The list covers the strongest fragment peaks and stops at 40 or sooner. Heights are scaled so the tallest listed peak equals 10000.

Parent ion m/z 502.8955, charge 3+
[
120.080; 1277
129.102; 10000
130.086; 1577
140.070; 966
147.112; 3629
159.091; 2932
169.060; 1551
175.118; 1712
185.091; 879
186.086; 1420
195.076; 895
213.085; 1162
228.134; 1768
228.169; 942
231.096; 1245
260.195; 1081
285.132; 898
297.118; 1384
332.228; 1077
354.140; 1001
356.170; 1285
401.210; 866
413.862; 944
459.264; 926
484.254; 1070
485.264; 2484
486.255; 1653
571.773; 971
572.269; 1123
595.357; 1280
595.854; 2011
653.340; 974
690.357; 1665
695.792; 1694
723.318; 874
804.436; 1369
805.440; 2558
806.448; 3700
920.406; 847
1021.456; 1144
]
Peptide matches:
* VQEETDDWGDGKK (prob. 99%)
Mass error: +0.8 ppm
Source protein: E3 UFM1-protein ligase 1 homolog (ufl-1, Q17750)
Protein positions: 406-418
Taxon: Caenorhabditis elegans
Observed mass: 1505.665 Da
Stretches of unproven order: V1-Q2, W8-D10, G11-K12
Matched peaks:
  129.102 y1-H2O
  130.086 y1-NH3
  147.112 y1
  159.091 imm(W)
  228.134 b2
  332.228 y3
  690.357 y6
  695.792 y12-NH3^2+
  920.406 y8
  1021.456 y9

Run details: The material is from Caenorhabditis elegans. Sample conditions: material: embryos; treatment: heat stress (26 °C); extract: GFP-Trap immunoprecipitation. Protease: trypsin. Instrument = Orbitrap Exploris 480; fragmentation = HCD.